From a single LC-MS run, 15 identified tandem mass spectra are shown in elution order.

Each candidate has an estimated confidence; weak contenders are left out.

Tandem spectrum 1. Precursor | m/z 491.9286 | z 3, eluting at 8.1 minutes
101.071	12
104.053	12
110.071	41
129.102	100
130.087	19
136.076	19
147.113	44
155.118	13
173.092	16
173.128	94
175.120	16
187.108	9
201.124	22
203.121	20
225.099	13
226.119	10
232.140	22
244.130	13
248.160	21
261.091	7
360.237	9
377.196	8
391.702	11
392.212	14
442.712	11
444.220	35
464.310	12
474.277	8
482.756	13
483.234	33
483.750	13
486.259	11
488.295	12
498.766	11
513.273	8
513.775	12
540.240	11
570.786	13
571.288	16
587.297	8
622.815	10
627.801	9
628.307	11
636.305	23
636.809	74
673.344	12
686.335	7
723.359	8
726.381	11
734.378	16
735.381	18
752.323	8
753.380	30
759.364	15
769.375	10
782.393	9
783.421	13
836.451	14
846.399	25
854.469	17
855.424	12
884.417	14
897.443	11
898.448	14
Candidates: {"KTAGPSSEDLQGKR": "90%"}
Modifications: none
Calculated monoisotopic mass: 1472.7583 Da
Mass error: +3.8 ppm
Share of listed intensity explained: 7%
Measured neutral mass: 1472.764 Da
Marked peaks:
y1: 175.120
y4: 488.295
imm Q: 101.071
y13²⁺: 673.344
y12²⁺: 622.815
y3: 360.237
y11²⁺: 587.297

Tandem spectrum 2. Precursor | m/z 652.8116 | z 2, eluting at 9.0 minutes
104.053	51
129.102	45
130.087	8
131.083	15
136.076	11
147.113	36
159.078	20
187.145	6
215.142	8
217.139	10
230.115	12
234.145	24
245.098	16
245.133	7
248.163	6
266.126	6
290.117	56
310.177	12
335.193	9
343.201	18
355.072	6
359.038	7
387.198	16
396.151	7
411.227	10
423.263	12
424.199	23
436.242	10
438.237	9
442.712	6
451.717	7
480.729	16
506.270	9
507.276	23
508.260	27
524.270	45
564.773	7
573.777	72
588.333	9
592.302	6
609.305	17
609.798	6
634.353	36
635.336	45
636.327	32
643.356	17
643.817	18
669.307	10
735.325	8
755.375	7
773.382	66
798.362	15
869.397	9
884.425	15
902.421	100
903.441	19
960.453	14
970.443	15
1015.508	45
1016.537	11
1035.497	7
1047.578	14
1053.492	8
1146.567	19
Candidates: {"SAMIEHEATTSK": "99%"}
Modifications: none
Calculated monoisotopic mass: 1303.6078 Da
Mass error: +0.6 ppm
Share of listed intensity explained: 64%
Measured neutral mass: 1303.609 Da
Marked peaks:
y8: 902.421
y10²⁺: 573.777
y7: 773.382
b3: 290.117
imm M: 104.053
y1-H2O: 129.102
y9: 1015.508
y1: 147.113
y6: 636.327
y9²⁺: 508.260
y2: 234.145
y5: 507.276
b2: 159.078
y10: 1146.567
prec-H2O²⁺: 643.817
y11²⁺: 609.305
y7²⁺: 387.198
b9: 970.443
y8-H2O: 884.425
a2: 131.083
y4: 436.242
b6: 669.307
int. MI-CO: 217.139
b8: 869.397
y3: 335.193
y1-NH3: 130.087
y10-H2O²⁺: 564.773
y8²⁺: 451.717
int. EHE: 396.151
y7-H2O: 755.375
int. MI: 245.133
y8-H2O²⁺: 442.712

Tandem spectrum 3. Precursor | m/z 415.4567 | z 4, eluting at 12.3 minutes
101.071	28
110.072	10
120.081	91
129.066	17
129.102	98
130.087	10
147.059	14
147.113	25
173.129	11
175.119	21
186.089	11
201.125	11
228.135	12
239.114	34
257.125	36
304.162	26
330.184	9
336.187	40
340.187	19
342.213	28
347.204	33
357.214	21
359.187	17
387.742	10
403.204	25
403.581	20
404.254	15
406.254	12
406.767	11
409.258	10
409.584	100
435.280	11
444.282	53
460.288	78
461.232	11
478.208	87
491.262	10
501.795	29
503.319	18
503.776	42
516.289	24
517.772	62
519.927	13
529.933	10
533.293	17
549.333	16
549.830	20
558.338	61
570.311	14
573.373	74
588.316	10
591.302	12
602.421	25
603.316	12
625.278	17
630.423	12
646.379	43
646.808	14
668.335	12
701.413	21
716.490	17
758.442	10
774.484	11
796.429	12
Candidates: {"THKPERDGLFC[+71.0371]ER": "90%"}
Measured neutral mass: 1657.798 Da
Marked peaks:
imm F: 120.081
y3: 478.208
b9²⁺: 517.772
b2: 239.114
y2: 304.162
y1: 175.119
y4: 625.278
y10²⁺: 646.808
y12³⁺: 519.927
b10²⁺: 591.302
int. PERDGL: 668.335
b8²⁺: 461.232
imm H: 110.072
Likely interfering peptide: AGQIITAR/2 at m/z 415.25, with b2 129.066, b3 257.125, y3 347.204, y4 460.288, y5 573.373

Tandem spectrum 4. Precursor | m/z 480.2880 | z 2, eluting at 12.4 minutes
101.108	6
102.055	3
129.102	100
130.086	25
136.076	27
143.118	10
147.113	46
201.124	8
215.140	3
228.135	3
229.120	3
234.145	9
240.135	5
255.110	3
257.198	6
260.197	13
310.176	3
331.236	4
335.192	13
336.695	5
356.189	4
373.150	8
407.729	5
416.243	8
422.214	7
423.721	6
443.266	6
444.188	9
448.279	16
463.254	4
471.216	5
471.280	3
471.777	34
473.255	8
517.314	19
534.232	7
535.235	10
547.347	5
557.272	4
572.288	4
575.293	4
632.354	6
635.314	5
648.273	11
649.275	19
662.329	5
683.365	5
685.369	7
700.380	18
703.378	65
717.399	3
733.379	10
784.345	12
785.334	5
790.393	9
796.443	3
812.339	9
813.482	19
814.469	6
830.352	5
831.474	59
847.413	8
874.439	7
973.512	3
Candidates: {"KKADWALK": "99%"}
Modifications: none
Calculated monoisotopic mass: 958.5600 Da
Mass error: +1.5 ppm
Share of listed intensity explained: 58%
Measured neutral mass: 958.561 Da
Marked peaks:
y1-H2O: 129.102
y6: 703.378
y7: 831.474
y1: 147.113
prec-NH3²⁺: 471.777
y1-NH3: 130.086
y4: 517.314
b6: 700.380
y2: 260.197
int. ADWA: 444.188
int. ADW: 373.150
y7²⁺: 416.243
y6-H2O: 685.369
a1: 101.108
b4: 443.266
b2: 257.198
y7-NH3²⁺: 407.729
y3: 331.236
b7-NH3: 796.443
prec-H2O²⁺: 471.280

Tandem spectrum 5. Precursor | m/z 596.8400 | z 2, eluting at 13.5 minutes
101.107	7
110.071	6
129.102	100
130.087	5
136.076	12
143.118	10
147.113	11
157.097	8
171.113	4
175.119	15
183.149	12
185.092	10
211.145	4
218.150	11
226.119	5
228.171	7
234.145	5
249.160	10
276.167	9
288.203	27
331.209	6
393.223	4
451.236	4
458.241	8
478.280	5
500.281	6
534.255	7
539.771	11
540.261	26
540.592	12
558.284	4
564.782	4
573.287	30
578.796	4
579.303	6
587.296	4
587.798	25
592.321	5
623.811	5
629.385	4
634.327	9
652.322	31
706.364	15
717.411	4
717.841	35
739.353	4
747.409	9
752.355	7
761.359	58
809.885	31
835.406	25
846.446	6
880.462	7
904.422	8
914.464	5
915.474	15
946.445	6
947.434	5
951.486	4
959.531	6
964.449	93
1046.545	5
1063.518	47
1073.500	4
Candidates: {"IKGRFDELSK": "90%"}
Modifications: none
Calculated monoisotopic mass: 1191.6612 Da
Mass error: +3.6 ppm
Share of listed intensity explained: 20%
Measured neutral mass: 1191.665 Da
Marked peaks:
y1-H2O: 129.102
y5-H2O: 573.287
y1: 147.113
imm K: 101.107
b7: 846.446
b8: 959.531
y2: 234.145
y1-NH3: 130.087
b6: 717.411
y8: 951.486
Likely interfering peptide: KVEENNFGVR/2 at m/z 596.31, with y1 175.119, b2 228.171, y3 331.209, y4 478.280, y5 592.321, y6 706.364, y7 835.406, y8 964.449, y9 1063.518

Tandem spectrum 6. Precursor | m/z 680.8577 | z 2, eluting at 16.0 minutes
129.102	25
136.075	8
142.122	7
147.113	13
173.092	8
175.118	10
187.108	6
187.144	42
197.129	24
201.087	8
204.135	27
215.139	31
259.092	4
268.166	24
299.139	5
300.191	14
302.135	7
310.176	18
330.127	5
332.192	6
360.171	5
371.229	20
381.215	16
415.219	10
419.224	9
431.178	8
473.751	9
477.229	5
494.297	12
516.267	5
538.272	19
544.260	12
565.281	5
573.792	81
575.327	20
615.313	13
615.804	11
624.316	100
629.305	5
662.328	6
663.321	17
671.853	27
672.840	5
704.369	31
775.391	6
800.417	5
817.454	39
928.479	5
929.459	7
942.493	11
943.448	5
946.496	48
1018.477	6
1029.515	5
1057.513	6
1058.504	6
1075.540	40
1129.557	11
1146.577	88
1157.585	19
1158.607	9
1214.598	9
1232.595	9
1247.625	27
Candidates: {"ITAEELERSQGK": "99%"}
Modifications: none
Calculated monoisotopic mass: 1359.6994 Da
Mass error: +1.1 ppm
Share of listed intensity explained: 82%
Measured neutral mass: 1359.701 Da
Marked peaks:
y11²⁺: 624.316
y10: 1146.577
y10²⁺: 573.792
y8: 946.496
a2: 187.144
y9: 1075.540
y7: 817.454
y6: 704.369
b2: 215.139
prec-H2O²⁺: 671.853
y2: 204.135
y11: 1247.625
y1-H2O: 129.102
b3-H2O: 268.166
b2-H2O: 197.129
y5: 575.327
y9²⁺: 538.272
b10: 1157.585
y1: 147.113
y11-H2O²⁺: 615.313
b5: 544.260
y10-NH3: 1129.557
y11-NH3²⁺: 615.804
b8: 942.493
b4: 415.219
b11: 1214.598
y4: 419.224
y8²⁺: 473.751
int. TAEE: 431.178
int. TA: 173.092
int. AE: 201.087
int. TAE: 302.135
y9-NH3: 1058.504
y2-NH3: 187.108
y3: 332.192
a5: 516.267
b9: 1029.515
y10-NH3²⁺: 565.281
y8-H2O: 928.479
int. AEE: 330.127
int. EE: 259.092

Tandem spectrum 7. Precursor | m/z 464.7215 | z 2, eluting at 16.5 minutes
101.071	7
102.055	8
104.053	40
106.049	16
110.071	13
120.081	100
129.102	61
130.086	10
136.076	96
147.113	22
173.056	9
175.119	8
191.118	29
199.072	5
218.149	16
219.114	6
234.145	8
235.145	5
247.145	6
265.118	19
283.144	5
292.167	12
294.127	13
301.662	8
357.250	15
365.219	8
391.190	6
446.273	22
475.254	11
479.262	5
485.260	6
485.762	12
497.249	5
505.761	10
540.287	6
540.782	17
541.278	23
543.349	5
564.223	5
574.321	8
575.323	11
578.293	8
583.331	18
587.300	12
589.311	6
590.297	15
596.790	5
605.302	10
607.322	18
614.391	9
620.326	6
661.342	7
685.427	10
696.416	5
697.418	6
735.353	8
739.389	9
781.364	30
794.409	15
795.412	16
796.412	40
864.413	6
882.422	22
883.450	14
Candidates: {"FC[+71.0371]QNFAK": "90%"}
Measured neutral mass: 927.428 Da
Marked peaks:
imm F: 120.081
y1-H2O: 129.102
y6: 781.364
y1: 147.113
y5: 607.322
y2: 218.149
y5-NH3: 590.297
a2: 294.127
y1-NH3: 130.086
y3: 365.219
imm Q: 101.071
y6²⁺: 391.190
b4: 564.223
y4: 479.262

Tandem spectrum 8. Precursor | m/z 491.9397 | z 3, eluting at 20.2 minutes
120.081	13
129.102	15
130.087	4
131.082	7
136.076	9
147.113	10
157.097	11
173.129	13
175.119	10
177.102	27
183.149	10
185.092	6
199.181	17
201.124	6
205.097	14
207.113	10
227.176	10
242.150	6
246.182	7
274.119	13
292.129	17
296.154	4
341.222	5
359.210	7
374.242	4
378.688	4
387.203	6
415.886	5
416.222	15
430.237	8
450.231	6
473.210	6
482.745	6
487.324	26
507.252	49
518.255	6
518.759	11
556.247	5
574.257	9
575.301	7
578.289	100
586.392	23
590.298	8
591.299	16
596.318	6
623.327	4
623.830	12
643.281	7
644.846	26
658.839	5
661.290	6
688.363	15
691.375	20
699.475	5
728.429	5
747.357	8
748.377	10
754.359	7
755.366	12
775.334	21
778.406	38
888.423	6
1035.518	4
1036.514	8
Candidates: {"RDGSGTSNLVIQVK": "99%"}
Modifications: none
Calculated monoisotopic mass: 1472.7947 Da
Mass error: +1.7 ppm
Share of listed intensity explained: 19%
Measured neutral mass: 1472.797 Da
Marked peaks:
y4: 487.324
y5: 586.392
b8: 775.334
y1-H2O: 129.102
y1: 147.113
b6: 574.257
y2: 246.182
b7-H2O: 643.281
b5: 473.210
b7: 661.290
b9: 888.423
y6: 699.475
b6-H2O: 556.247
y1-NH3: 130.087
y3: 374.242

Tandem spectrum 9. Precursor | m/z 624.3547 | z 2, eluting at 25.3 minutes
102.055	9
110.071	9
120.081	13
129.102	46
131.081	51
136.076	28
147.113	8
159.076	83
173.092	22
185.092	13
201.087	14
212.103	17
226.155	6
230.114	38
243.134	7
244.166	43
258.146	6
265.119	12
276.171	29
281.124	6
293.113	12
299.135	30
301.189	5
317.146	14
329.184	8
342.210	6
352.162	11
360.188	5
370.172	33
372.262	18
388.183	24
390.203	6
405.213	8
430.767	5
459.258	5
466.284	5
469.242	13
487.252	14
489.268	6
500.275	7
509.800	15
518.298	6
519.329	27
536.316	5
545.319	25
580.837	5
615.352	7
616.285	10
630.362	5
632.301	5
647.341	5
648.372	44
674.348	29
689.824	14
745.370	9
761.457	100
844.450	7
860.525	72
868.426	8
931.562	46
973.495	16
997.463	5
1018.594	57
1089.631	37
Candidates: {"SAASAVLEFKPK": "99%"}
Modifications: none
Calculated monoisotopic mass: 1246.6921 Da
Mass error: +2.2 ppm
Share of listed intensity explained: 80%
Measured neutral mass: 1246.695 Da
Marked peaks:
y6: 761.457
b2: 159.076
y7: 860.525
y9: 1018.594
a2: 131.081
y8: 931.562
y1-H2O: 129.102
y5: 648.372
y2: 244.166
b3: 230.114
y10: 1089.631
b5-H2O: 370.172
b4-H2O: 299.135
int. FK: 276.171
y4: 519.329
y10²⁺: 545.319
b5: 388.183
y3: 372.262
b3-H2O: 212.103
y9²⁺: 509.800
b4: 317.146
b6: 487.252
imm F: 120.081
b6-H2O: 469.242
imm E: 102.055
int. EFK: 405.213
int. ASAV: 329.184
y1: 147.113
prec-H2O²⁺: 615.352
int. LE: 243.134
int. LEFK: 518.298
int. LEF: 390.203
int. SAV: 258.146
y2-H2O: 226.155
int. VLEF: 489.268
y11²⁺: 580.837
y5-H2O: 630.362
a6: 459.258
y8²⁺: 466.284
y7²⁺: 430.767
y10-H2O²⁺: 536.316
a5: 360.188

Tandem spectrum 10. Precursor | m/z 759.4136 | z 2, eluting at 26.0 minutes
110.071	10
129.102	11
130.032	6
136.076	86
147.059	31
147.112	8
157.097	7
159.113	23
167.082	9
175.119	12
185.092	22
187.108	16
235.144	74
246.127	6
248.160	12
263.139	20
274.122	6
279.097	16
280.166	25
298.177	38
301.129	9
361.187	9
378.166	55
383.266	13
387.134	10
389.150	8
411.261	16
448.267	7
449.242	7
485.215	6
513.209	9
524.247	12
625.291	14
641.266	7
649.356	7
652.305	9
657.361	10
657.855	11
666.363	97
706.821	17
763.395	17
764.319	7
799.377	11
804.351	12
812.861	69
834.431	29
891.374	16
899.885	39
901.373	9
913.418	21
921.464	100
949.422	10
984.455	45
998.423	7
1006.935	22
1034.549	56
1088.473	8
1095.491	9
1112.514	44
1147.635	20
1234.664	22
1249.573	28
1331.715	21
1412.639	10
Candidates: {"SVPSLLSANNSTVTK": "99%"}
Modifications: none
Calculated monoisotopic mass: 1516.8097 Da
Mass error: +1.9 ppm
Share of listed intensity explained: 38%
Measured neutral mass: 1516.813 Da
Marked peaks:
y9: 921.464
y13²⁺: 666.363
y10: 1034.549
int. PSL: 298.177
y8: 834.431
int. PSL-H2O: 280.166
a2: 159.113
y12: 1234.664
y13: 1331.715
y11: 1147.635
y7: 763.395
int. PSLL: 411.261
b2: 187.108
y2: 248.160
y13-NH3²⁺: 657.855
y1-H2O: 129.102
y13-H2O²⁺: 657.361
y1: 147.112
y6: 649.356

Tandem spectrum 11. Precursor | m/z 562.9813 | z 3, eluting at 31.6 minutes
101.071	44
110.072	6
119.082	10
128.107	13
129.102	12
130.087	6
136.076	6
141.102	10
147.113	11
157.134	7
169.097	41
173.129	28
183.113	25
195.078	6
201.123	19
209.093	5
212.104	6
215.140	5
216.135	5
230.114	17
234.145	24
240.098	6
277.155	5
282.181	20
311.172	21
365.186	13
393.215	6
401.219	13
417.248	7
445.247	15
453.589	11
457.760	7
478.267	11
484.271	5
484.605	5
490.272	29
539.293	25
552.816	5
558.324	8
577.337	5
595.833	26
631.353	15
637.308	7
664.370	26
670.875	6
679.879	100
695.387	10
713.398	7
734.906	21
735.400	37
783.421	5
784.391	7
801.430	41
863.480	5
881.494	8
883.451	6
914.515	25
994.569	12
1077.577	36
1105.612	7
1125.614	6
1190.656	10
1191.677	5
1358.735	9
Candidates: {"VTQPAIYLHSVIMSK": "99%"}
Modifications: none
Calculated monoisotopic mass: 1685.9175 Da
Mass error: +2.7 ppm
Share of listed intensity explained: 80%
Measured neutral mass: 1685.922 Da
Marked peaks:
y12²⁺: 679.879
imm Q: 101.071
y7: 801.430
int. PA: 169.097
y13-NH3²⁺: 735.400
y9: 1077.577
a2: 173.129
y10²⁺: 595.833
y6: 664.370
y8: 914.515
b2-H2O: 183.113
y9²⁺: 539.293
y2: 234.145
b3-H2O: 311.172
y13-H2O²⁺: 734.906
int. PAI: 282.181
b2: 201.123
int. TQ: 230.114
int. PAIY: 445.247
y11²⁺: 631.353
y7²⁺: 401.219
y3: 365.186
y1-H2O: 129.102
y12³⁺: 453.589
y1: 147.113
y4: 478.267
int. PA-CO: 141.102
y10: 1190.656
int. PAIYLH: 695.387
y8²⁺: 457.760
imm H: 110.072
y12-H2O²⁺: 670.875
imm Y: 136.076
int. TQ-H2O: 212.104
y1-NH3: 130.087
y2-H2O: 216.135
y5: 577.337
y7-H2O: 783.421
int. IY: 277.155

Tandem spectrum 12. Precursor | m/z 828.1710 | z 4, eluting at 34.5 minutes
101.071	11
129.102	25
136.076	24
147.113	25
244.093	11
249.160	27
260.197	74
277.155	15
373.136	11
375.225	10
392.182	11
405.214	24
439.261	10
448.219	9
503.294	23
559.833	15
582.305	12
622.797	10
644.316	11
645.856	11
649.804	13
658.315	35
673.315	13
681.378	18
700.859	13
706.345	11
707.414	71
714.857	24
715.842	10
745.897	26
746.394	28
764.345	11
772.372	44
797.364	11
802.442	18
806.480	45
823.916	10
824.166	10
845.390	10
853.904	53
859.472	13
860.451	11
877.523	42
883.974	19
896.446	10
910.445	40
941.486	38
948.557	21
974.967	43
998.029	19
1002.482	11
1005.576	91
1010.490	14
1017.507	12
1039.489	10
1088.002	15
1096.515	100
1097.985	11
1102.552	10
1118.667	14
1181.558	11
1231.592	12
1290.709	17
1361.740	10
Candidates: {"IYQMHSNKQNAIDYIEAGDIGAAVGFKDIK": "99%"}
Modifications: none
Calculated monoisotopic mass: 3308.6500 Da
Mass error: +1.5 ppm
Share of listed intensity explained: 90%
Measured neutral mass: 3308.655 Da
Marked peaks:
b19²⁺: 1096.515
y10: 1005.576
y2: 260.197
y6: 707.414
b14²⁺: 853.904
y7: 806.480
b13²⁺: 772.372
b16²⁺: 974.967
y8: 877.523
b15²⁺: 910.445
y18²⁺: 941.486
b11²⁺: 658.315
y15²⁺ M+1: 746.394
a2: 249.160
y15²⁺: 745.897
y1: 147.113
y1-H2O: 129.102
b3: 405.214
imm Y: 136.076
b12²⁺: 714.857
y10²⁺: 503.294
y9: 948.557
y17²⁺: 883.974
y19²⁺: 998.029
y16²⁺: 802.442
y14²⁺: 681.378
y13: 1290.709
b2: 277.155
y11²⁺: 559.833
b19-NH3²⁺: 1088.002
b17²⁺: 1010.490
y11: 1118.667
b11-NH3²⁺: 649.804
b5: 673.315
b28³⁺: 1017.507
b8: 1002.482
y13²⁺: 645.856
b21²⁺: 1181.558
int. AGD: 244.093
b12-NH3²⁺: 706.345
int. IDY: 392.182
imm Q: 101.071
int. EAGD: 373.136
b14-NH3²⁺: 845.390
b10²⁺: 622.797
prec-NH3⁴⁺: 823.916
y3: 375.225
prec-NH3⁴⁺ M+1: 824.166
y14: 1361.740
y8²⁺: 439.261
int. GFKD: 448.219

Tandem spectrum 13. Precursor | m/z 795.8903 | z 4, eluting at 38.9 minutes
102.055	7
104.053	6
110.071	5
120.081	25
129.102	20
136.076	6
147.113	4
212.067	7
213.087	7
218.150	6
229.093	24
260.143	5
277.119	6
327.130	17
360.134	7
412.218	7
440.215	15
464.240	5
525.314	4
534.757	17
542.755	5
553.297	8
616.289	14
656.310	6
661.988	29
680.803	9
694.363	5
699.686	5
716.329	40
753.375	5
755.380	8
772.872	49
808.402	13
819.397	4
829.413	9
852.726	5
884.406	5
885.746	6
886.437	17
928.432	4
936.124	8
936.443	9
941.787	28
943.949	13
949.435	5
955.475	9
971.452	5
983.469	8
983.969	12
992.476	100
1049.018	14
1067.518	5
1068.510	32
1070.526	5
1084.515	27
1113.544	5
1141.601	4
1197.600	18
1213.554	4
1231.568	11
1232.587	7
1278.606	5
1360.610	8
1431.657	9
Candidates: {"MKLSSFNFELPDNLLAEYPSEHRDEAK": "99%"}
Modifications: none
Calculated monoisotopic mass: 3179.5234 Da
Mass error: +2.7 ppm
Share of listed intensity explained: 78%
Measured neutral mass: 3179.532 Da
Marked peaks:
y17²⁺: 992.476
y13²⁺: 772.872
y12²⁺: 716.329
y9: 1068.510
y17³⁺: 661.988
b9: 1084.515
imm F: 120.081
y1-H2O: 129.102
b10: 1197.600
y9²⁺: 534.757
y15²⁺: 886.437
int. PDN: 327.130
int. LPDN: 440.215
y18²⁺: 1049.018
y10²⁺: 616.289
y16²⁺: 943.949
b7: 808.402
y17-NH3²⁺: 983.969
y10: 1231.568
b8: 955.475
y12: 1431.657
y14²⁺: 829.413
y17-H2O²⁺: 983.469
y11: 1360.610
int. PDNLL: 553.297
y6: 755.380
imm E: 102.055
int. PD: 213.087
y2: 218.150
imm M: 104.053
int. FE: 277.119
imm Y: 136.076
imm H: 110.071
y19²⁺: 1113.544
b2: 260.143
y8: 971.452
b6: 694.363
y18³⁺: 699.686
y10-H2O: 1213.554
y1: 147.113

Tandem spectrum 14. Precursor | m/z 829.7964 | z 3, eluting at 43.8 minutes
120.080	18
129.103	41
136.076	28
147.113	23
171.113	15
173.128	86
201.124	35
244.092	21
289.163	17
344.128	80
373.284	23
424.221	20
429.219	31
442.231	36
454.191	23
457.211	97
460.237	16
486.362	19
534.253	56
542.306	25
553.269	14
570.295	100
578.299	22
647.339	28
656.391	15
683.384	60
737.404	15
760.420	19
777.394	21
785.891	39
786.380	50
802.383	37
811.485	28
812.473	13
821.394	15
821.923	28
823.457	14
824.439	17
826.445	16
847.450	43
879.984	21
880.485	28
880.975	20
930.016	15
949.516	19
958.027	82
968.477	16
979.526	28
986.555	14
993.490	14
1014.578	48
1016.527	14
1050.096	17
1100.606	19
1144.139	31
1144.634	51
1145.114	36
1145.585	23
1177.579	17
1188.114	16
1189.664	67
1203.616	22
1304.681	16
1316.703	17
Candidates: {"SLSTAIGVLNSKIENISLLGSNEK": "99%"}
Modifications: none
Calculated monoisotopic mass: 2486.3592 Da
Mass error: +3.3 ppm
Share of listed intensity explained: 38%
Measured neutral mass: 2486.367 Da
Marked peaks:
a2: 173.128
y18²⁺: 958.027
y5: 534.253
y22²⁺ M+1: 1144.634
y19²⁺: 1014.578
y8: 847.450
y1-H2O: 129.103
b5-H2O: 442.231
b2: 201.124
y22²⁺: 1144.139
y6: 647.339
y16²⁺ M+1: 880.485
y1: 147.113
y11: 1203.616
y16²⁺: 879.984
y18-NH3²⁺: 949.516
y21²⁺: 1100.606
y7: 760.420
y20²⁺: 1050.096
y12: 1316.703
b5: 460.237
y15²⁺: 823.457

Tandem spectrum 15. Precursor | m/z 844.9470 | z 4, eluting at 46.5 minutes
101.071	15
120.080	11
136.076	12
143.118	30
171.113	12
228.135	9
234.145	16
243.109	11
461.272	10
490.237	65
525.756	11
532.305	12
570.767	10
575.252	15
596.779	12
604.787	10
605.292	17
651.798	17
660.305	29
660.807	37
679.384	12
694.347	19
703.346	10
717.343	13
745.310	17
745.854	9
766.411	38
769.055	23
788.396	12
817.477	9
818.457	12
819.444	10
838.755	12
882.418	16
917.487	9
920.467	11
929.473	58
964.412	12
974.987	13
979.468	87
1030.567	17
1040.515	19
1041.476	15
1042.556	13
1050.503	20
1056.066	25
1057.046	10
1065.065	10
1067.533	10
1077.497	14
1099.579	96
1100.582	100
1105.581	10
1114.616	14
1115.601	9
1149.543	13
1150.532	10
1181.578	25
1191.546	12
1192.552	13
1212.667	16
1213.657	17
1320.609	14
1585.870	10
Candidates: {"SSIRAPFTGIIDDVIKEQGTVVAPGMGSEVFR": "90%"}
Modifications: none
Calculated monoisotopic mass: 3375.7497 Da
Mass error: +2.7 ppm
Share of listed intensity explained: 27%
Measured neutral mass: 3375.759 Da
Marked peaks:
y9: 979.468
y9²⁺: 490.237
b20-H2O²⁺: 1056.066
y10: 1050.503
y6: 694.347
b10: 1030.567
y8: 882.418
imm Q: 101.071
b21²⁺: 1114.616
y10²⁺: 525.756
imm F: 120.080
b20²⁺: 1065.065
b15: 1585.870
b21-H2O²⁺: 1105.581
b9: 917.487

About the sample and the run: Species listed for the study: Cellulophaga lytica and Pseudosulfitobacter pseudonitzschiae. Digestion: trypsin. Note that the data were acquired on Orbitrap Exploris 480 with HCD fragmentation.